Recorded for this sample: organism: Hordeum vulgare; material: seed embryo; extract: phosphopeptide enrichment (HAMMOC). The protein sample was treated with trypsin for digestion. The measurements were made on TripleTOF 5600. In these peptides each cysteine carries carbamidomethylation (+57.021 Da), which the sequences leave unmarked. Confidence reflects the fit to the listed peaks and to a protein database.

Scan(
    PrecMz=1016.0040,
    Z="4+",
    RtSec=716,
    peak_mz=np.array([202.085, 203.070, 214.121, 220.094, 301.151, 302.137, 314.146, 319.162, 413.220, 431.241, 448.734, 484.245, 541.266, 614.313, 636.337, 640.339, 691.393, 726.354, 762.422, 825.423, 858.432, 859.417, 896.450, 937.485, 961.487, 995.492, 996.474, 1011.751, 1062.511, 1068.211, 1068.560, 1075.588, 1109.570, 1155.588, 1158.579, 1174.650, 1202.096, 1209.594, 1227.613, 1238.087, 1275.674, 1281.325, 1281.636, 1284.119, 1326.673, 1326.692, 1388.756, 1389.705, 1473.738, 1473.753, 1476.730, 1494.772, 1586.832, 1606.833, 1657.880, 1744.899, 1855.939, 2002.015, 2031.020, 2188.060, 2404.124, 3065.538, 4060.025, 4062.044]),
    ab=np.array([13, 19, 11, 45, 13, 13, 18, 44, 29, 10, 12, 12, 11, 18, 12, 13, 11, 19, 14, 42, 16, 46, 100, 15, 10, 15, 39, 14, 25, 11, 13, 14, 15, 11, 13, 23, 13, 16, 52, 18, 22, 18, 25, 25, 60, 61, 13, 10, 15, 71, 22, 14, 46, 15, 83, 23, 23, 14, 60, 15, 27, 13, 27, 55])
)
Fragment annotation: 220.094 y2, 319.162 y3, 859.417 y9, 996.474 y10, 1109.570 y11, 1494.772 y15, 2188.060 y21, 2404.124 y23, 1238.087 y24 2+, 413.220 b4, 726.354 b7, 825.423 b8, 896.450 b9, 448.734 b9 2+, 1227.613 b12, 614.313 b12 2+, 1326.673 b13, 1473.753 b14, 1586.832 b15, 1657.880 b16, 1744.899 b17, 937.485 b18 2+, 2002.015 b19, 1284.119 b24 2+, 1476.730 b28 2+, 3065.538 b29, 1068.211 b30 3+, 1281.325 b37 3+, 202.085 y2-H2O, 203.070 y2-NH3, 301.151 y3-H2O, 302.137 y3-NH3, 1389.705 y14-H2O, 1209.594 b12-H2O, 1855.939 b18-H2O, 1011.751 parent-NH3 4+, 214.121 VN internal, 484.245 PSEVA internal, 541.266 PN[Deamidated]GGTI internal
Leading candidate: RAGQPSEVAPSFVFLASEQDSSYISGQILHPN[Deamidated]GGTIVNS - fairly high, 90%
Calculated mass: 4059.9814 Da | Precursor mass error: +1.4 ppm | Bond coverage: 18 of 38 | Neutral mass: 4059.987 Da